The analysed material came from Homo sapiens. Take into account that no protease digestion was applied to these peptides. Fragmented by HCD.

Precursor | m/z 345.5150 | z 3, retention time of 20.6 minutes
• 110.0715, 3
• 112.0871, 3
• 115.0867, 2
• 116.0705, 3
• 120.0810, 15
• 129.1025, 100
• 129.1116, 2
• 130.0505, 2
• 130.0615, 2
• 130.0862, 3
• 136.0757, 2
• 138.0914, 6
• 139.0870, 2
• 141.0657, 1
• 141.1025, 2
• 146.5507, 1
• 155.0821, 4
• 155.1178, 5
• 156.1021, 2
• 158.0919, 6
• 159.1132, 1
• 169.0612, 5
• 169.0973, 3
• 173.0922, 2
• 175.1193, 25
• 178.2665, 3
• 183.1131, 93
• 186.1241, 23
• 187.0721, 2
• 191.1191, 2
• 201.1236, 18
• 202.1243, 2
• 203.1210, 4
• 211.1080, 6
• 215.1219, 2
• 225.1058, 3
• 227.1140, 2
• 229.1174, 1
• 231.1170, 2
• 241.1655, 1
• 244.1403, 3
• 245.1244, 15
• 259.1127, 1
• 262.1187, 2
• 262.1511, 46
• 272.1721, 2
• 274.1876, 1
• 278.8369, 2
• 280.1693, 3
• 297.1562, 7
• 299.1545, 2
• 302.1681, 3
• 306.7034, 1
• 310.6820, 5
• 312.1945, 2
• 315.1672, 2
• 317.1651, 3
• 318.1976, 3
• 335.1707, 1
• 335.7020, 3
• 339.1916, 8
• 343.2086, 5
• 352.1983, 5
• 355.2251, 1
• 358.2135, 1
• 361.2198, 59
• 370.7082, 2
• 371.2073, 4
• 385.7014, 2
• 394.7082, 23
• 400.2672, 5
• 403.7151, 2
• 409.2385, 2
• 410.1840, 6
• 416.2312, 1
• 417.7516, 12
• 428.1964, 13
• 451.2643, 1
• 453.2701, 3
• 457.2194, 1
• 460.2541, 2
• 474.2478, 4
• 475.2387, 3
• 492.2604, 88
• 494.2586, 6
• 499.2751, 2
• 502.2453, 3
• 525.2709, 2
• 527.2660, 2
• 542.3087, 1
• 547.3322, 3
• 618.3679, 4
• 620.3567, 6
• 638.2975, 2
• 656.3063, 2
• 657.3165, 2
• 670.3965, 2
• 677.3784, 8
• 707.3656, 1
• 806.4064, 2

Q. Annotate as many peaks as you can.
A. y1 +R = 175.1193; y2 +S = 262.1511; y3 +V = 361.2198; y4 +M = 492.2604; y5 +K = 620.3567; y5++ = 310.6820; y6 +G = 677.3784; y6++ = 339.1916; y7++ +E = 403.7151; b2 +EV = 229.1174; y1-NH3 = 158.0919; y2-H2O = 244.1403; y2-NH3 = 245.1244; y3-H2O = 343.2086; y4-H2O = 474.2478; y4-NH3 = 475.2387; y5-NH3++ = 302.1681; y7-H2O++ = 394.7082; b2-H2O = 211.1080; b5-H2O = 525.2709; b6-H2O = 656.3063; a2 = 201.1236; int(EG-H2O) = 169.0612; int(GK) = 186.1241; int(EG) = 187.0721; int(MV-CO) = 203.1210; int(MV) = 231.1170; int(EGK-H2O) = 297.1562; int(EGK) = 315.1672; int(GKM) = 317.1651; int(GKMV) = 416.2312; Imm-R-NH3 = 112.0871

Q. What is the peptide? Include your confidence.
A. EVEGKMVSR
Estimated probability: 99%

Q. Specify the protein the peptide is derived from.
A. Translationally-controlled tumor protein (TPT1, P13693), residues 30 to 38.

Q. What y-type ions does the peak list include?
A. y1, y2, y3, y4, y5, y6 and y7.

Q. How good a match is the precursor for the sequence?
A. Using the theoretical m/z of 345.5148, one obtains an error of +0.5 ppm.